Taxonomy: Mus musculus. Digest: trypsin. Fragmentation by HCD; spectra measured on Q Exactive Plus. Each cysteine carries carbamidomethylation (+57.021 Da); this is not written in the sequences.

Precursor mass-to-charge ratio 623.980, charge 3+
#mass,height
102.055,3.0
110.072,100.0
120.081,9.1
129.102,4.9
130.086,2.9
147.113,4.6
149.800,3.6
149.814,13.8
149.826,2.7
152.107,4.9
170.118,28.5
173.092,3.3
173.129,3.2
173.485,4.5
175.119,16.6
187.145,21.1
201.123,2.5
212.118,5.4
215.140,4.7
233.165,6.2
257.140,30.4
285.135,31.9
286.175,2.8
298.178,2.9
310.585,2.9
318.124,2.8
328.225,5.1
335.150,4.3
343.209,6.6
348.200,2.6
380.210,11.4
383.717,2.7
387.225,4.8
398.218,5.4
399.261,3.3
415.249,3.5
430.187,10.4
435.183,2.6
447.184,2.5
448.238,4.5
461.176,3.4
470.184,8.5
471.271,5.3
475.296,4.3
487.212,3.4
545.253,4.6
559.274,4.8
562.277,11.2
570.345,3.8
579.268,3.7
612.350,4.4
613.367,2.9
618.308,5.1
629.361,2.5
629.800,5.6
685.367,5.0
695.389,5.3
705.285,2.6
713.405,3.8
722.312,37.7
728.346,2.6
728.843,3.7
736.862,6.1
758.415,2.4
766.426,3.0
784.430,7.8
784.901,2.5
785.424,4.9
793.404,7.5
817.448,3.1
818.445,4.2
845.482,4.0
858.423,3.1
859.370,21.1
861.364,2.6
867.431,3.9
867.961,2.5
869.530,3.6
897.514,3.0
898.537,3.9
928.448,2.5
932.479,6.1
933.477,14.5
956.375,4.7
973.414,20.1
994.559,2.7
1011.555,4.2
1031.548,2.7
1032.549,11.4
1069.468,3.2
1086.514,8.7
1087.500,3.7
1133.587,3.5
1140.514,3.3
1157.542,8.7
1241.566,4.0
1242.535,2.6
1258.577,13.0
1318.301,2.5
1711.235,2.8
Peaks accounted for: y1 = 175.119; y2 = 335.150; y3 = 448.238; y4 = 562.277; y5 = 722.312; y6 = 859.370; y6(2+) = 430.187; y7 = 973.414; y7(2+) = 487.212; y8 = 1086.514; y9 = 1157.542; y9(2+) = 579.268; y10 = 1258.577; y10(2+) = 629.800; y11(2+) = 736.862; y12(2+) = 793.404; b2 = 285.135; b3 = 398.218; b4 = 612.350; b5 = 713.405; b6 = 784.430; b7 = 897.514; b8 = 1011.555; y2-NH3 = 318.124; y4-NH3 = 545.253; y5-NH3 = 705.285; y7-NH3 = 956.375; y8-NH3 = 1069.468; y9-NH3 = 1140.514; y10-NH3 = 1241.566; y11-NH3(2+) = 728.346; y12-NH3(2+) = 784.901; y13-NH3(2+) = 858.423; b3-H2O = 380.210; b5-H2O = 695.389; b5-H2O(2+) = 348.200; b6-H2O = 766.426; b6-H2O(2+) = 383.717; a2 = 257.140; a7 = 869.530; p-NH3(3+) = 618.308; internal-TA = 173.092; internal-TAL = 286.175; internal-LK(hib) = 328.225; internal-K(hib)TA = 387.225; internal-FLK(hib) = 475.296; immonium H = 110.072; immonium F = 120.081; y11-NH3(2+) M+1 = 728.843
Sequences that fit:
1. HFLK(hib)TALNHCNLCR	0.90
Mods: hydroxyisobutyrylation on K4
Bonds covered: 12 of 13
Neutral mass: 1868.918 Da
Order not fixed by the main ion series: H1-F2